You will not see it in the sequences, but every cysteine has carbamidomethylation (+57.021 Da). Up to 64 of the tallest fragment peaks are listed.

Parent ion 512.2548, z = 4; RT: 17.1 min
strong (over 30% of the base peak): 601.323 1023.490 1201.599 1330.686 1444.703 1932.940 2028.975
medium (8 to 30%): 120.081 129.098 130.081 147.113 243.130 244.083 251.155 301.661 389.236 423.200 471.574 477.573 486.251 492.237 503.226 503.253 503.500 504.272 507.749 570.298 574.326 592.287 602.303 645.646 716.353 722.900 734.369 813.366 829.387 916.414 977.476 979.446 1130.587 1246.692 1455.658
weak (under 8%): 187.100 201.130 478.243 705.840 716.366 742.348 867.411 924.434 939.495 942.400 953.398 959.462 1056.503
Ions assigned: 147.11 [y1], 251.16 [b2], 301.66 [b5^2], 389.24 [y3], 423.20 [b7^2], 486.25 [y4-18], 503.23 [b4], 504.27 [y4], 507.75 [p-18^4], 601.32 [y10^2], 602.30 [b5], 716.35 [b6], 829.39 [b14^2], 916.41 [b8], 1130.59 [y9], 1201.60 [y10], 1330.69 [y11], 1444.70 [y12], 1932.94 [y16]
Best candidate: IHHDVNEADRNLQDLEK
Match probability: 0.99
Modifications: none
Explained intensity: 48%
Bonds covered: 10 of 16
Residues the ladder does not order: H3-D4, D9-Q13, L15-E16

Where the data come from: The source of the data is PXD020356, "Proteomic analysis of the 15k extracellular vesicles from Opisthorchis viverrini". Species of origin: Opisthorchis viverrini. The study characterises the proteome of the larger extracellular vesicles (microvesicles pelleting at 15,000 g) released by the liver fluke Opisthorchis viverrini. Vesicles were split into surface-exposed peptides, luminal cargo and membrane-associated proteins, and each fraction was analysed by LC-MS/MS. Sample details: material: extracellular vesicles pelleting at 15,000 g (microvesicles); extract: EV cargo (luminal) proteins. The digest was prepared with trypsin. Instrument for these spectra: TripleTOF 6600.